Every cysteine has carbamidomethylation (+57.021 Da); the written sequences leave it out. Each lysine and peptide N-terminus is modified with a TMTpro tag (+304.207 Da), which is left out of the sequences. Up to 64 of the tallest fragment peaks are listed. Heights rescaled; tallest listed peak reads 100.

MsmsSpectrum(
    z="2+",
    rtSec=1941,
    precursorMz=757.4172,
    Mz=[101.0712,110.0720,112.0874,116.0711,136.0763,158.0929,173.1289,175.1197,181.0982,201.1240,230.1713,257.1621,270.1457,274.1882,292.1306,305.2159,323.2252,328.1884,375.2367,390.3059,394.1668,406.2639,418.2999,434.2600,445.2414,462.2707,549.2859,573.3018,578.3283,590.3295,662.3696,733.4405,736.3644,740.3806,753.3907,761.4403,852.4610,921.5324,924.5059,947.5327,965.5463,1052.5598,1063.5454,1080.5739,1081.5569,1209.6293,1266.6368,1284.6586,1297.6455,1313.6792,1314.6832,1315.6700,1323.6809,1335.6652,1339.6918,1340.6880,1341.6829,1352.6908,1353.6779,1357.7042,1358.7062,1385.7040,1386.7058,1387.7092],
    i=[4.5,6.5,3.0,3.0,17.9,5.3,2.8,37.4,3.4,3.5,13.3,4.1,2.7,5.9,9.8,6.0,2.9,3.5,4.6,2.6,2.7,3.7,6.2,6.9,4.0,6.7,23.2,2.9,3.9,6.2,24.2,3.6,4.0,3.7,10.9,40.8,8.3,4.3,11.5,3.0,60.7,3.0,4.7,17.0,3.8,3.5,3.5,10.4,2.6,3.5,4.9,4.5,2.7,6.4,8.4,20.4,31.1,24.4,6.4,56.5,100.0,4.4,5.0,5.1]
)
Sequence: EDLVYQSTVR
Confidence in the match: very high, 99%
Formula: C60[13C]7H109N15[15N]2O22
Mass error: +5.9 ppm
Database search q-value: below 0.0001
From protein: Immunoglobulin superfamily member 21 (Igsf21, Q7TNR6)
Protein positions: 93-102
Species: Mus musculus
Assignments: 965.5463 y8+ | 761.4403 b4+ | 175.1197 y1+ | 662.3696 b3+ | 549.2859 b2+ | 136.0763 Imm-Y | 1080.5739 y9+ | 924.5059 b5+ | 753.3907 y6+ | 292.1306 internal YQ | 852.4610 y7+ | 434.2600 b1+ | 462.2707 y4+ | 590.3295 y5+ | 305.2159 tag ion | 274.1882 y2+ | 158.0929 y1-NH3+ | 1063.5454 y9-NH3+ | 375.2367 y3+ | 101.0712 Imm-Q | 257.1621 y2-NH3+ | 445.2414 y4-NH3+ | 736.3644 y6-NH3+ | 406.2639 a1+ | 733.4405 a4+ | 201.1240 internal TV | 328.1884 internal DLV | 1052.5598 b6+ | 112.0874 Imm-R-NH3 | 947.5327 y8-H2O+ | 573.3018 y5-NH3+ | 173.1289 internal TV-CO

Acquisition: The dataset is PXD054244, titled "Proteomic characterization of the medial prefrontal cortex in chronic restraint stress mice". Source species: Mus musculus. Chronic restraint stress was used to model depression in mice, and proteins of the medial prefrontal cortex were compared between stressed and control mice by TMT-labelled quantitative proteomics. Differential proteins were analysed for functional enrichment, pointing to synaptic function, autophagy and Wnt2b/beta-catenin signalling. The sample: material: medial prefrontal cortex. Digestion protease: trypsin. Instrument = Orbitrap Fusion Lumos.